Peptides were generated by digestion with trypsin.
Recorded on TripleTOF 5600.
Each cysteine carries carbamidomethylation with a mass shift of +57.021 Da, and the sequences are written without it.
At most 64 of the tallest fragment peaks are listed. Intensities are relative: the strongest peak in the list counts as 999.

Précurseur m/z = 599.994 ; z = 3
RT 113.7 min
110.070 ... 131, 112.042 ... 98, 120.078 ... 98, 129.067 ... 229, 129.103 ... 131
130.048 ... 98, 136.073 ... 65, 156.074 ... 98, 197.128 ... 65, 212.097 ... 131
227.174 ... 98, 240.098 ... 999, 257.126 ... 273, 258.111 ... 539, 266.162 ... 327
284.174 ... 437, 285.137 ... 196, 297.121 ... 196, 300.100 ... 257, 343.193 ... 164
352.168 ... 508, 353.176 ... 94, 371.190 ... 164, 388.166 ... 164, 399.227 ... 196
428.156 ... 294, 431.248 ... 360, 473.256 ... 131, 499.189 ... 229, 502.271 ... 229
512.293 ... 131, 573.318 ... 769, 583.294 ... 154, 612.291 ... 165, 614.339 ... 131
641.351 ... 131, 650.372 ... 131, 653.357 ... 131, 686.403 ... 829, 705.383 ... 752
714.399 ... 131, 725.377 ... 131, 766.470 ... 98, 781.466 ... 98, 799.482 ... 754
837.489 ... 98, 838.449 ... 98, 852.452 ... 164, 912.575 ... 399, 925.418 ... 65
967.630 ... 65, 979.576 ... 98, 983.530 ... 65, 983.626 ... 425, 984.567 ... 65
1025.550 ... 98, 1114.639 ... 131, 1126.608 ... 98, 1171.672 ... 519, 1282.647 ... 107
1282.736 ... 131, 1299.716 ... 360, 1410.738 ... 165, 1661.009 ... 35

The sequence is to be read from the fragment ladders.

Taking the precursor at m/z 599.994 with its charge of 3+, we get a neutral mass of 1796.960 Da.

With water plus a proton (19.018) as the starting point, the y ladder from the C-terminus reads:
y2 284.174: +265.156 = tentatively H + K, order unknown
y3 431.248: +147.074 = F
y4 502.271: +71.023 = A
y5 573.318: +71.047 = A
y6 686.403: +113.085 = L/I
y7 799.482: +113.079 = L/I
y8 912.575: +113.093 = L/I
y9 983.626: +71.051 = A
y11 1171.672: +188.046 = tentatively G + M, order unknown
y12 1299.716: +128.044 = Q
Delta (MH+ - last y): 498.25 = a gap that this step does not resolve

In the b series, reading runs from the N-terminus and begins at a proton (1.007):
b1 130.048: +129.041 = maybe E
b2 258.111: +128.063 = Q
b3 371.190: +113.079 = L/I

Given the precursor mass, the b ion at 371.190 and the y ion at 1299.716 break bonds that are 128.07 apart: Q

Partial sequence: (129.041 Da)QLQQ(188.046 Da)ALLLAAF(265.156 Da). Mass does not tell L from I, so L stands for either.

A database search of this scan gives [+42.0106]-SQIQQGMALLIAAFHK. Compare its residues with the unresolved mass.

- [+42.0106]-S: calculated 129.043, observed 129.041
- GM: calculated 188.062, observed 188.046
- HK: calculated 265.154, observed 265.156
The peptide's calculated mass is 1796.961 Da.

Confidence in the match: 0.99
Peaks accounted for:
240.098	b2-H2O
686.403	y6
573.318	y5
799.482	y7
258.111	b2
1171.672	y11
284.174	y2
983.626	y9
912.575	y8
431.248	y3
1299.716	y12
266.162	y2-H2O
257.126	int. QQ
502.271	y4
285.137	int. FH
1410.738	y13-NH3
343.193	a3
371.190	b3
388.166	int. QGMA
110.070	immonium H
129.103	y1-H2O
650.372	y12^2
714.399	y13^2
1114.639	y10
130.048	b1
353.176	b3-H2O